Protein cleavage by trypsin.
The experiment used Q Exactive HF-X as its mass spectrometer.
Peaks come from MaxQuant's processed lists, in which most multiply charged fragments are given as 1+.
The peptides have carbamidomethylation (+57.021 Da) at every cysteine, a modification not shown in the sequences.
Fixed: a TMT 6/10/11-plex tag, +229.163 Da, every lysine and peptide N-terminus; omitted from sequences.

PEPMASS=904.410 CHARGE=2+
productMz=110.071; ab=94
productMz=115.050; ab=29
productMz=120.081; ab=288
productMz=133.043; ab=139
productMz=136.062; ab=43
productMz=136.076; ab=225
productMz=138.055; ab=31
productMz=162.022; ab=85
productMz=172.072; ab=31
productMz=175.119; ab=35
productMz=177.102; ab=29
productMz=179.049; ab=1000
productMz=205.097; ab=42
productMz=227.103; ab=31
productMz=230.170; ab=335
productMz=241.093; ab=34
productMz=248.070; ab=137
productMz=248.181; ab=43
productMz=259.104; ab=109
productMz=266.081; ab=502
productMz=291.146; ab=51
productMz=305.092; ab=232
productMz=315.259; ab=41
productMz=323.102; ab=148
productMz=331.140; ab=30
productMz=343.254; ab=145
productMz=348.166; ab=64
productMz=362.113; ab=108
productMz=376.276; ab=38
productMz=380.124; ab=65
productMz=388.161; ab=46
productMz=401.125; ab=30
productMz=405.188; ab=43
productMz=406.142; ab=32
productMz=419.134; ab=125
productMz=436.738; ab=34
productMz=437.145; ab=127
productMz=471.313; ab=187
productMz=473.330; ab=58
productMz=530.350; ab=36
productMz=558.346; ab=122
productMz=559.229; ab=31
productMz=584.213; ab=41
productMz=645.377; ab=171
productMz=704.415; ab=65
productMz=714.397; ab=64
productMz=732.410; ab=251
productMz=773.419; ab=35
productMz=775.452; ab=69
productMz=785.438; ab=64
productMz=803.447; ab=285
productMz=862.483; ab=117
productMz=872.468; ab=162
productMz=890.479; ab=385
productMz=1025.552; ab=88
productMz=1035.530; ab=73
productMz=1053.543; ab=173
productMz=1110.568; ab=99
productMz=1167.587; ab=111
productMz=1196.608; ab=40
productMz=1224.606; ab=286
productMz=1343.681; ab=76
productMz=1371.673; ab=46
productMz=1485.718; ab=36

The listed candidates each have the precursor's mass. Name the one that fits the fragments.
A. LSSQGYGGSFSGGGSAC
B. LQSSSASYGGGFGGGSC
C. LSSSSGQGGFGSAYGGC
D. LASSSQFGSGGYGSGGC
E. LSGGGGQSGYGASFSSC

B, which is LQSSSASYGGGFGGGSC. b and y ions matched in the spectrum: 3 for A, 19 for B, 2 for C, 6 for D and 3 for E.

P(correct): 99%
Explained peaks: 115.05 internal-GG | 120.08 imm(F) | 133.04 imm(C(cam)) | 136.08 imm(Y) | 172.07 internal-GGG | 177.10 internal-GF-28 | 179.05 y1 | 205.10 internal-GF | 230.17 intact tag | 248.07 y2-18 | 259.10 internal-GGGS | 266.08 y2 | 305.09 y3-18 | 315.26 a1 | 323.10 y3 | 343.25 b1 | 362.11 y4-18 | 380.12 y4 | 419.13 y5-18 | 437.15 y5 | 471.31 b2 | 530.35 a3 | 558.35 b3 | 584.21 y6 | 645.38 b4 | 704.42 a5 | 714.40 b5-18 | 732.41 b5 | 775.45 a6 | 785.44 b6-18 | 803.45 b6 | 862.48 a7 | 872.47 b7-18 | 890.48 b7 | 1025.55 a8 | 1035.53 b8-18 | 1053.54 b8 | 1110.57 b9 | 1167.59 b10 | 1196.61 a11 | 1224.61 b11 | 1343.68 a12 | 1371.67 b12 | 1485.72 b14